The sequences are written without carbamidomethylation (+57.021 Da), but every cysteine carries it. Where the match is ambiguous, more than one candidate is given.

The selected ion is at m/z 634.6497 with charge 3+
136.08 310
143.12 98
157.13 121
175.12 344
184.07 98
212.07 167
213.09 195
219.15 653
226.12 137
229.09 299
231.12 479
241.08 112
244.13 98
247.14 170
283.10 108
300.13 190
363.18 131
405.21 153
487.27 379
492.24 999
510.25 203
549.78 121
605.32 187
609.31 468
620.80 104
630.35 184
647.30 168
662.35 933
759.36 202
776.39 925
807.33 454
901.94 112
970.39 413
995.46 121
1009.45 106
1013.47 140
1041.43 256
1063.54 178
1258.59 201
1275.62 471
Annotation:
492.24,y4
662.35,y6
776.39,y7
219.15,a2
1275.62,y12
609.31,b5-H2O
175.12,y1
759.36,y7-NH3
1258.59,y12-NH3
213.09,int(PD)
605.32,y5
1063.54,y10
247.14,b2
405.21,y3
1013.47,b9
995.46,b9-H2O
901.94,y16^2
620.80,b11^2
244.13,int(DK)
Top candidate: VFDKHPDSSLNGLSTER (firm)
PTMs: none
Elemental formula: C81H128N24O29
Precursor mass error: -0.3 ppm
Backbone bonds with an ion: 11 of 16
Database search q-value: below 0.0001
Measured neutral mass: 1900.927 Da
Order not shown by the fragments: D3-H5, P6-D7, T15-E16
Likely also present: NNAYCCPGWK, charge 2, m/z 635.26; its peaks: b2 229.09, b3 300.13, y4 487.27, y5 647.30, y6 807.33, y7 970.39, y8 1041.43

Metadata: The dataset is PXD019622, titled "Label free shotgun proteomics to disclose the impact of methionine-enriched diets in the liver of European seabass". The specimen is from Dicentrarchus labrax. Sample details: material: liver; time: 85 days of feeding. The digesting enzyme was trypsin. Instrument used: Q Exactive.